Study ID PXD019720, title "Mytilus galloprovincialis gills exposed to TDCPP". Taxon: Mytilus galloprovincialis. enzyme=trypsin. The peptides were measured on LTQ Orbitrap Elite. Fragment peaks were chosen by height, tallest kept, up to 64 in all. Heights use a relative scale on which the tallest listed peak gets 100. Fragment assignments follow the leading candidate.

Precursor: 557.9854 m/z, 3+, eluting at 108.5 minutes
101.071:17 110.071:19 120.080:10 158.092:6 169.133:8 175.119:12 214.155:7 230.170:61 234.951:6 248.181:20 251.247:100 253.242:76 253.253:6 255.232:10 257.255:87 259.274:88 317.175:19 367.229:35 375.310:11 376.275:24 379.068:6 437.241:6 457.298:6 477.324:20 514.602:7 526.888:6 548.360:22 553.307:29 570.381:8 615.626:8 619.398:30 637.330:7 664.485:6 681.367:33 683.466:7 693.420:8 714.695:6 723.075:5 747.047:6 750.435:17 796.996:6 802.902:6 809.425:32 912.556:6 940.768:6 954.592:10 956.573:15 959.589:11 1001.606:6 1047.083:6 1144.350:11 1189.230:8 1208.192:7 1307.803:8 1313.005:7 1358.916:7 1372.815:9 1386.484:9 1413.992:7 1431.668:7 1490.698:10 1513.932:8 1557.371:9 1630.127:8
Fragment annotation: cleaved tag at 230.170, b_1 at 367.229, b_3 at 681.367, b_4 at 809.425, y_4 at 619.398, b_2 at 553.307, y_1 at 376.275, y_3 at 548.360, y_2 at 477.324, immonium H at 110.071, y_5 at 750.435, immonium Q at 101.071
Possible peptides:
1. [+229.1629]-HWQQLMAATK[+229.1629] [99%]
Modified residues: a TMT 6/10/11-plex tag on the N-terminus and a TMT 6/10/11-plex tag on K10; Molecular formula: C70[13C]8H124N18[15N]2O18S; Precursor error: +0.7 ppm; Intensity explained: 31%; Bond coverage: 9 of 9; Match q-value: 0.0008; Precursor neutral mass: 1670.934 Da